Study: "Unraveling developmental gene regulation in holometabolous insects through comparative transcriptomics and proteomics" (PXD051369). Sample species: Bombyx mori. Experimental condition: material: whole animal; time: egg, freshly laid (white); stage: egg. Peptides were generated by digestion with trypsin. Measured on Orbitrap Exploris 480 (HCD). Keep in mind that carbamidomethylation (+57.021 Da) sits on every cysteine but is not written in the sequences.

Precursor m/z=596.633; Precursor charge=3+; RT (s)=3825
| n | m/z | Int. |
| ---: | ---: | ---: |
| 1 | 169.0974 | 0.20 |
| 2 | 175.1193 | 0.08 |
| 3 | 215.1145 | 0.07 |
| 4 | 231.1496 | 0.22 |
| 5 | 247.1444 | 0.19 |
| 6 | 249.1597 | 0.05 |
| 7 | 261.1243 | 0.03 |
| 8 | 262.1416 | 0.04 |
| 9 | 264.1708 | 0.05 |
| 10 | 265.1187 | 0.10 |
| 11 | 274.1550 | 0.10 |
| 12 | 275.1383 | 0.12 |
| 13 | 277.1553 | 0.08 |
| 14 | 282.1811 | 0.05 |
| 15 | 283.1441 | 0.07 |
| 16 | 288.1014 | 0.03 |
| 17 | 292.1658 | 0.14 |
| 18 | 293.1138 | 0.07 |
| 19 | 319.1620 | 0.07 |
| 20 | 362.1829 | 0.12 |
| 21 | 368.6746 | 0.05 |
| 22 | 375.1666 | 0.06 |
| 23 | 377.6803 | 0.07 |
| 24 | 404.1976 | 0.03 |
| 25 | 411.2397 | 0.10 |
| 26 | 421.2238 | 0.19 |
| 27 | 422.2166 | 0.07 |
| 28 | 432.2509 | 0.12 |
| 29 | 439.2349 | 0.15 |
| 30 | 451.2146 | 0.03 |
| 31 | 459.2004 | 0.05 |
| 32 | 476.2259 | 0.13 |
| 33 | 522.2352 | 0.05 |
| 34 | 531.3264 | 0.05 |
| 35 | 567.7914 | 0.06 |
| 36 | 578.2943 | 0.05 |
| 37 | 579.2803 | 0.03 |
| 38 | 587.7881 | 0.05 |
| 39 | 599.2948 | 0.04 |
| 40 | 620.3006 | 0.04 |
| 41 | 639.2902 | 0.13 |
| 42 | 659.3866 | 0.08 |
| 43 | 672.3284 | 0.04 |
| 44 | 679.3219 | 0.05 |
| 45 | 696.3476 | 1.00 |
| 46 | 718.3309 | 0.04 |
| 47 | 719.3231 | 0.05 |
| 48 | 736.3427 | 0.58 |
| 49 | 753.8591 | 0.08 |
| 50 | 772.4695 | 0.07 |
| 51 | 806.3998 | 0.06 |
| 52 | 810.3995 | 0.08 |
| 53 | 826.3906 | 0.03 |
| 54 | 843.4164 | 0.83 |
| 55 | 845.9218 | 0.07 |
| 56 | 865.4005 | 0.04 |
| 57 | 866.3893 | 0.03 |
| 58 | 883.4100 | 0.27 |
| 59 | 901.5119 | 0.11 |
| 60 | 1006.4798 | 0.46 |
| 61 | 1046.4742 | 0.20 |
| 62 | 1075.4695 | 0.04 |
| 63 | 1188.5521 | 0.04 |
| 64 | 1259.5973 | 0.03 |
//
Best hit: PALYVARPEDEDLGDK 90%
Modified residues: none
Chemical formula: C78H122N20O28
Theoretical neutral mass: 1786.8737 Da
Protein match: RNA helicase (A0A8R2LZM7)
Position in protein: 426-441
Taxon: Bombyx mori
Stretches of unproven order: V5-D12, D15-K16
Peaks accounted for: b2 (169.0974), y4 (432.2509), y13++ (753.8591), y14++ (810.3995), y15++ (845.9218), y3 (319.1620), b3-H2O (264.1708), b3 (282.1811), y2 (262.1416), y12++ (672.3284)